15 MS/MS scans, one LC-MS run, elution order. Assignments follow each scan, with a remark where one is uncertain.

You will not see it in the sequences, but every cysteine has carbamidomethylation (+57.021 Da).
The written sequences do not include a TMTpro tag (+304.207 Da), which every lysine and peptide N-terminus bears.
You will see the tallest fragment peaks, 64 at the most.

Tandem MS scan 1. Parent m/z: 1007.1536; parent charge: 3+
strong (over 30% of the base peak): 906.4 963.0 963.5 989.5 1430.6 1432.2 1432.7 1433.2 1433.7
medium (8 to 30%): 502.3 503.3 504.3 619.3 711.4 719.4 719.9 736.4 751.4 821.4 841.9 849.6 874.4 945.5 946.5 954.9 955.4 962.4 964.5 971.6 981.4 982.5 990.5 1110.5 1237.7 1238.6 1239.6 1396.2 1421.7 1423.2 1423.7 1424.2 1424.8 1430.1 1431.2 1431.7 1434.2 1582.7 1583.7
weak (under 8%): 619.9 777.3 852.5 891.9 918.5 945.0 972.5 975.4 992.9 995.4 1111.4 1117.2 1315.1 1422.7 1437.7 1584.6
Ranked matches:
1) STEETEEQTQDAQ(deam)GSEDLKER	fairly high
Elemental formula: C110[13C]14H201N29[15N]4O53
Annotated peaks:
736.4,y3
849.6,y4
1237.7,y8
619.3,y8++
1437.7,y10
777.3,y11++
1315.1,y20++
751.4,b4
852.5,b5
981.4,b6
1110.5,b7
1238.6,b8
1582.7,b11
1423.2,b20++
719.4,y10++ or y3-NH3
963.5,b6-H2O or b15++
982.5,b6 M+1
1111.4,b7 M+1
1239.6,b8 M+1
1583.7,b11 M+1

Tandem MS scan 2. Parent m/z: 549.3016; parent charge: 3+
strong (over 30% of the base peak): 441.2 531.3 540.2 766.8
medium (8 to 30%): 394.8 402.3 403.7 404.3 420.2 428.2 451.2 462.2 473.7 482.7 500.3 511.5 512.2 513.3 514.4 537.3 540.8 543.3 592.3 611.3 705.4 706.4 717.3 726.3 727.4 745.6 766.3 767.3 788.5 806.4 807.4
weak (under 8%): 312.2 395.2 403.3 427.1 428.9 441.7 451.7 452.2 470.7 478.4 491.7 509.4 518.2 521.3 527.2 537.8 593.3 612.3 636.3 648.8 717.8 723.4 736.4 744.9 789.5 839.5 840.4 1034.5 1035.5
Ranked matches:
1) TGELTIDVAEHR at M+1	high
Elemental formula: C64[13C]7H118N18[15N]2O24
Annotated peaks:
312.2,y2
441.2,y3
512.2,y4
611.3,y5
726.3,y6
839.5,y7
420.2,y7++
470.7,y8++
527.2,y9++
592.3,b3
705.4,b4
806.4,b5
1034.5,b7
788.5,b5-H2O
451.2,b6-H2O++
513.3,y4 M+1
706.4,b4 M+1
789.5,b5-H2O M+1
807.4,b5 M+1

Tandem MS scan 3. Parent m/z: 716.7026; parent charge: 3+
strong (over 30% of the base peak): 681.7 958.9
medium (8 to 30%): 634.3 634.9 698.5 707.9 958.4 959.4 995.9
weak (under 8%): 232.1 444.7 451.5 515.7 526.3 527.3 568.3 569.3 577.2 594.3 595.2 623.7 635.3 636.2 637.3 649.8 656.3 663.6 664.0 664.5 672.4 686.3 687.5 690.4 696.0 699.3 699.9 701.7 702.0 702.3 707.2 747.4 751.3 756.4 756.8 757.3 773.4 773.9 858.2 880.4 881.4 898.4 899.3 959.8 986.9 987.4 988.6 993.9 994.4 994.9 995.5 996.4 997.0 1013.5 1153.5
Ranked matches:
1) ESDDEVRLPLSPSADGR at M+1	high
Elemental formula: C83[13C]7H148N24[15N]2O34
Annotated peaks:
232.1,y2
634.9,y12++
698.5,y13++
756.4,y14++
636.2,b3
751.3,b4
880.4,b5
568.3,b7++
958.9,b15++
986.9,b16++

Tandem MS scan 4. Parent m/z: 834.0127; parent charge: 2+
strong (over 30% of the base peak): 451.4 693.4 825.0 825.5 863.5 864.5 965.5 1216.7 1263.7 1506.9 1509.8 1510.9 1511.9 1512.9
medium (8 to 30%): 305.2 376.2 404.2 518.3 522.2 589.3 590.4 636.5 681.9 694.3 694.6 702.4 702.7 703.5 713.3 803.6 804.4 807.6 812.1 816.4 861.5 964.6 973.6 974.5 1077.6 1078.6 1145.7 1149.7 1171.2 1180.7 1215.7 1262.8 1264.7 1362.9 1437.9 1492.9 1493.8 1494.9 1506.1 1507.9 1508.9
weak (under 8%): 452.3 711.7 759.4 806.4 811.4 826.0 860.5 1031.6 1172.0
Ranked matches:
1) VNALTGLGNAK at M+1	high
Elemental formula: C61[13C]14H130N16[15N]4O21
Annotated peaks:
451.4,y1
522.2,y2
636.5,y3
693.4,y4
806.4,y5
863.5,y6
964.6,y7
1077.6,y8
1262.8,y10
404.2,b1
518.3,b2
589.3,b3
702.4,b4
803.6,b5
860.5,b6
973.6,b7
1215.7,b10
376.2,a1
825.0,prec-H2O++
452.3,y1 M+1
694.3,y4 M+1

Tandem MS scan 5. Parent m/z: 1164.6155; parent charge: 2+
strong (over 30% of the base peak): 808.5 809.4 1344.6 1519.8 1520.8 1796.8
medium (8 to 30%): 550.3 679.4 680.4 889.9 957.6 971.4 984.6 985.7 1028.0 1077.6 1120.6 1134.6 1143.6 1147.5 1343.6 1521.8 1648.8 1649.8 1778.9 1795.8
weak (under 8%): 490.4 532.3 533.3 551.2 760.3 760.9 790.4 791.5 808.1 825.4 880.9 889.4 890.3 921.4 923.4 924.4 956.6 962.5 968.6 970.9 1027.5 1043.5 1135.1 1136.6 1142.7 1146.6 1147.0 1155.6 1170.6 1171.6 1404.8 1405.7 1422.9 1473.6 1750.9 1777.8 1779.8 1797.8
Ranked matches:
1) ARPIIEGEYADEEYLVR at M+1	high
Elemental formula: C98[13C]7H164N24[15N]2O33
Annotated peaks:
550.3,y4
679.4,y5
808.5,y6
923.4,y7
1343.6,y11
1795.8,y15
984.6,b6
1170.6,b8
1404.8,b10
1519.8,b11
1648.8,b12
790.4,y6-H2O
791.5,y6-NH3
1778.9,y15-NH3
956.6,a6
1142.7,a8
551.2,y4 M+1
985.7,b6 M+1
1405.7,b10 M+1
1779.8,y15-NH3 M+1

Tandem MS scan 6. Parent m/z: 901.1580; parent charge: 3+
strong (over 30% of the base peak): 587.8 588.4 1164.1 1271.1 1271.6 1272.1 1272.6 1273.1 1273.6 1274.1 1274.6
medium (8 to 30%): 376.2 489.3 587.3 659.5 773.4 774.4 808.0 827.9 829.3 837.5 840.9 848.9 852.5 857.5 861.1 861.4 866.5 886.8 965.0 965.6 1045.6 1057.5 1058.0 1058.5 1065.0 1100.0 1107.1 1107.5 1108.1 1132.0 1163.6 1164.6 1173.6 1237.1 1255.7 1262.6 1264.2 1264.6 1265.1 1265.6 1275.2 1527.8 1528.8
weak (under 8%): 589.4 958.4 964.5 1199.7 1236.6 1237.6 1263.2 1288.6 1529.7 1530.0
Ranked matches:
1) ALVAQ(deam)GAEVVVADRDEAGAAQTVR	medium
Annotated peaks:
773.4,y8
1173.6,y11
587.8,y11++
1288.6,y12
829.3,y16++
1058.0,y21++
1107.5,y22++
1163.6,y23++
376.2,b1
489.3,b2
588.4,b3
659.5,b4
1045.6,b8
1528.8,b13
965.0,b16++
1065.0,b19++
1100.0,b20++
1164.6,b21++
1264.2,b23++
589.4,b3 M+1
1529.7,b13 M+1

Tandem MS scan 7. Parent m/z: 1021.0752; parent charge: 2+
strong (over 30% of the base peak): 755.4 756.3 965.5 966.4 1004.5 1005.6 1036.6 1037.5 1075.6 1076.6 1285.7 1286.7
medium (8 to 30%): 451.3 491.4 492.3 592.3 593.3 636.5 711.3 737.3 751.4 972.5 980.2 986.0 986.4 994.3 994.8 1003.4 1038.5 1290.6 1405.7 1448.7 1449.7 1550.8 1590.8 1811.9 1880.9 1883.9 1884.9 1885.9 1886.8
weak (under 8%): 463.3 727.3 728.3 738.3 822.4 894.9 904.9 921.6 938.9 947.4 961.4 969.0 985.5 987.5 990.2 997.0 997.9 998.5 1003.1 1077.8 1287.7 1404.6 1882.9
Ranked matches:
1) WTYPIAPGVDNAK at M+1	high
Elemental formula: C83[13C]14H148N18[15N]4O25
Annotated peaks:
451.3,y1
636.5,y3
751.4,y4
1004.5,y7
1075.6,y8
1285.7,y10
1448.7,y11
491.4,b1
592.3,b2
755.4,b3
965.5,b5
1036.6,b6
737.3,b3-H2O
947.4,b5-H2O
463.3,a1
727.3,a3
1449.7,y11 M+1

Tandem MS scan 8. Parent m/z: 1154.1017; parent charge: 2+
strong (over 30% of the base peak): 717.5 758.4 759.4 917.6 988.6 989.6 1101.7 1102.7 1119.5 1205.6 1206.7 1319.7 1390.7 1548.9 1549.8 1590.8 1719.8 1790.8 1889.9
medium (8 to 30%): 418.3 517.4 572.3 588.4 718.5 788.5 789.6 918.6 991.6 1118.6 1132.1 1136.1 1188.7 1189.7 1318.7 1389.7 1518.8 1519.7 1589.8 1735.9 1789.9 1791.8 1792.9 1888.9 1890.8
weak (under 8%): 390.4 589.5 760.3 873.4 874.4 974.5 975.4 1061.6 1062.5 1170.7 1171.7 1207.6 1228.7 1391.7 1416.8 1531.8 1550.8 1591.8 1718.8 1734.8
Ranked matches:
1) LVAEAEALSGSTDWGPTAAR at M+1	high
Elemental formula: C94[13C]7H161N25[15N]2O34
Annotated peaks:
572.3,y6
758.4,y7
873.4,y8
974.5,y9
1061.6,y10
1118.6,y11
1205.6,y12
1318.7,y13
1389.7,y14
1518.8,y15
1589.8,y16
1718.8,y17
1789.9,y18
1888.9,y19
517.4,b2
588.4,b3
717.5,b4
788.5,b5
917.6,b6
988.6,b7
1101.7,b8
1188.7,b9
1548.9,b13
1734.8,b14
1170.7,b9-H2O
1228.7,b10-NH3
1416.8,b12-NH3
1531.8,b13-NH3
390.4,a1
418.3,b1 or y4
589.5,b3 M+1
718.5,b4 M+1
789.6,b5 M+1
918.6,b6 M+1
989.6,b7 M+1
1102.7,b8 M+1

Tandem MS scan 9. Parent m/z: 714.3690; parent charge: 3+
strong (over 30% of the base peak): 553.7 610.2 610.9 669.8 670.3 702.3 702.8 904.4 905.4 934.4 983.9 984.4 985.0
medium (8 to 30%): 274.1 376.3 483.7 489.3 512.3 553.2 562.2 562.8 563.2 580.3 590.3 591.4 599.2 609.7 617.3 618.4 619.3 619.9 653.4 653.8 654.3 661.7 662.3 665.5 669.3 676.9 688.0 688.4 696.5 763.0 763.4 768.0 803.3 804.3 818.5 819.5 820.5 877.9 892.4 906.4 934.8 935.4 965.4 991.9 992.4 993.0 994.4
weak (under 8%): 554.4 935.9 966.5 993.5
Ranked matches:
1) AVDPMFGTLTDADDLVR at M+1	high
Elemental formula: C87[13C]7H151N21[15N]2O31S
Annotated peaks:
274.1,y2
617.3,y5
688.4,y6
803.3,y7
904.4,y8
661.7,y12++
376.3,b1
590.3,b3
818.5,b5
965.4,b6
669.8,b10++
934.4,b15++
983.9,b16++
562.2,b8++ or a3
819.5,b5 M+1
905.4,y8 M+1
966.5,b6 M+1

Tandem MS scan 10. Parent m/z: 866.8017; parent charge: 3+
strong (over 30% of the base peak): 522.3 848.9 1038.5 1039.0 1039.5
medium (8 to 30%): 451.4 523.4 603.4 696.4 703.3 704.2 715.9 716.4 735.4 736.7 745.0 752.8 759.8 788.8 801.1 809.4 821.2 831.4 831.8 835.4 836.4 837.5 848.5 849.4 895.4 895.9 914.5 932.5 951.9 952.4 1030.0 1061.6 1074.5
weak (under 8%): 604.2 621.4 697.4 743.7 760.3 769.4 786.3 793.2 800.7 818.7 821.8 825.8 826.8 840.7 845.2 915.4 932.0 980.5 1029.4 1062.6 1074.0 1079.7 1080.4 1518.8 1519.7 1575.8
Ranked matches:
1) LGQPDVFGDDGLGWTNVAK at M+1	high
Elemental formula: C105[13C]14H183N25[15N]4O35
Annotated peaks:
451.4,y1
522.3,y2
621.4,y3
735.4,y4
836.4,y5
1079.7,y7
914.5,b6
1061.6,b7
703.3,b11++
1518.8,b12
1575.8,b13
788.8,b13++
932.5,b15++
1039.0,b17++
1074.5,b18++
1519.7,y12-NH3
603.4,b3 or y3-H2O
759.8,b12++ or y12-H2O++
523.4,y2 M+1
915.4,b6 M+1

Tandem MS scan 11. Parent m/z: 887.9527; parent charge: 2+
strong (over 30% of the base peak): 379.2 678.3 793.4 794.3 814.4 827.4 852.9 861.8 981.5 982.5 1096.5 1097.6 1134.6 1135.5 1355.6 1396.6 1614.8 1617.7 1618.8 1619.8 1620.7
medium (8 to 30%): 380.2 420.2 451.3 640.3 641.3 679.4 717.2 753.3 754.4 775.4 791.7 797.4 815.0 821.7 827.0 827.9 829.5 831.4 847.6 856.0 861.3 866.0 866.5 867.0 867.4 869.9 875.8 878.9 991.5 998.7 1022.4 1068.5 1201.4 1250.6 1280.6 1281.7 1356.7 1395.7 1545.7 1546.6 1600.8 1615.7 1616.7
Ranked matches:
1) GYDLLDDAIDFGR at M+1	high
Elemental formula: C73[13C]7H121N17[15N]2O26
Annotated peaks:
379.2,y3
678.3,y6
793.4,y7
1134.6,y10
640.3,b3
753.3,b4
866.5,b5
981.5,b6
1096.5,b7
1280.6,b9
1395.7,b10
775.4,y7-H2O
679.4,y6 M+1

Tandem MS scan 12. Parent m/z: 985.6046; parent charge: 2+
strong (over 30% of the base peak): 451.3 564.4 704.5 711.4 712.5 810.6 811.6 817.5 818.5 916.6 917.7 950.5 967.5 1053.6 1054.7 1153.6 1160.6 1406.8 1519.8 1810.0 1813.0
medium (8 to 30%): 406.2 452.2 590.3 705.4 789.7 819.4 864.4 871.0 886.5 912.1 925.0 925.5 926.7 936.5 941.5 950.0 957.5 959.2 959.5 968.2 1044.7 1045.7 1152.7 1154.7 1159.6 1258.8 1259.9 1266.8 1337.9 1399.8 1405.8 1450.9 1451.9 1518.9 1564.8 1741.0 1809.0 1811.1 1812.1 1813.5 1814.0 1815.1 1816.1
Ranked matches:
1) TLNALVGADVFIK at M+1	high
Elemental formula: C79[13C]14H155N17[15N]4O24
Annotated peaks:
451.3,y1
564.4,y2
711.4,y3
810.6,y4
925.5,y5
1053.6,y7
1152.7,y8
1450.9,y11
406.2,b1
704.5,b4
817.5,b5
916.6,b6
1044.7,b8
1159.6,b9
1258.8,b10
1405.8,b11
1518.9,b12
452.2,y1 M+1
705.4,b4 M+1
818.5,b5 M+1
1451.9,y11 M+1

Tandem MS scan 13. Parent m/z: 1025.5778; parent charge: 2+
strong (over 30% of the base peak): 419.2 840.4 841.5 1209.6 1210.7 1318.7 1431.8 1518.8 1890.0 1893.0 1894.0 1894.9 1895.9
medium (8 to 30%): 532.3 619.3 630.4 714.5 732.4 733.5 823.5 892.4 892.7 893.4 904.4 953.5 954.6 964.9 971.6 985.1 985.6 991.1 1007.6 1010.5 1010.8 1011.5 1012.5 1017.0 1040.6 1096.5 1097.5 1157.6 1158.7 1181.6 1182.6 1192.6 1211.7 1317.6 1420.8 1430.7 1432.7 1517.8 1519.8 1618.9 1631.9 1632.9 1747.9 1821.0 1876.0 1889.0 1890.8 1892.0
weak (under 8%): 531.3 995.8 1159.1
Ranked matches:
1) NLSLCFGLPLVVEQR at M+1	fairly high
2) N(deam)LSLCFGLPLVVEQR	very low
Elemental formula: C86[13C]7H154N22[15N]2O25S
Annotated peaks (first sequence):
531.3,y4
630.4,y5
840.4,y7
953.5,y8
1010.5,y9
1157.6,y10
1317.6,y11
1430.7,y12
1517.8,y13
419.2,b1
532.3,b2
619.3,b3
732.4,b4
892.4,b5
1096.5,b7
1209.6,b8
1518.8,b11
823.5,y7-NH3
714.5,b4-H2O
1192.6,b8-NH3
1011.5,a6
1181.6,a8
733.5,b4 M+1
954.6,y8 M+1
1519.8,b11 M+1

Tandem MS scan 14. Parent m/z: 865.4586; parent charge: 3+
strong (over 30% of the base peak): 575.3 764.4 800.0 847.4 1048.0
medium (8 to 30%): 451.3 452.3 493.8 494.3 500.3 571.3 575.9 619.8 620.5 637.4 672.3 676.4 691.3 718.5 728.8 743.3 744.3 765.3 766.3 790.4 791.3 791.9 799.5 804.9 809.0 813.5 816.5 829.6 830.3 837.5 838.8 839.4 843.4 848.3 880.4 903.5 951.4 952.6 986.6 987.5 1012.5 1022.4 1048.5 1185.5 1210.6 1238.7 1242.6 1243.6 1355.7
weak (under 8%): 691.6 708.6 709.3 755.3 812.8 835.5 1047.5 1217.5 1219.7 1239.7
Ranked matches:
1) SLADVLTYAIGYAADGHAPVER at M+1	high
Elemental formula: C110[13C]7H182N28[15N]2O36
Annotated peaks:
500.3,y4
571.3,y5
765.3,y7
880.4,y8
951.4,y9
1022.4,y10
1185.5,y11
1242.6,y12
1355.7,y13
790.4,b5
903.5,b6
1238.7,b9
1048.0,b18++
986.6,b7-H2O
812.8,b13-H2O++
766.3,y7 M+1
1239.7,b9 M+1

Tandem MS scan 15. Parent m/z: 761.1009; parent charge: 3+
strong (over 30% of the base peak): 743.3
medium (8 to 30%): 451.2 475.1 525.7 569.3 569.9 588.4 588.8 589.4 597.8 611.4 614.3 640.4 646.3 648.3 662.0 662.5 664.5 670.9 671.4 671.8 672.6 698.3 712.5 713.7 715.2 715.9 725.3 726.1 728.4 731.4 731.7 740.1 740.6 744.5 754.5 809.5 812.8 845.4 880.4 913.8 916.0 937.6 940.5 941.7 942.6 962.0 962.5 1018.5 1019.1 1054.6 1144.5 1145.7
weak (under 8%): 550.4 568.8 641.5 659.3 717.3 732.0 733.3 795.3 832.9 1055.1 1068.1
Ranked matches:
1) VGTFVLNTGFWNPALLAR at M+1	low
Annotated peaks:
640.4,y6
754.5,y7
940.5,y8
1144.5,y10
568.8,b8++
670.9,b10++
1018.5,b7-NH3 or b16++
641.5,y6 M+1

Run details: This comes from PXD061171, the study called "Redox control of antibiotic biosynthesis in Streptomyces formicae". The origin of the sample is Streptomyces formicae. The sample: material: whole-cell biomass; medium: SFM agar; time: 5 days growth. Protein cleavage by trypsin. Fragmentation by CID; spectra measured on Orbitrap Eclipse. Expect fragment mass errors of up to 0.5 m/z.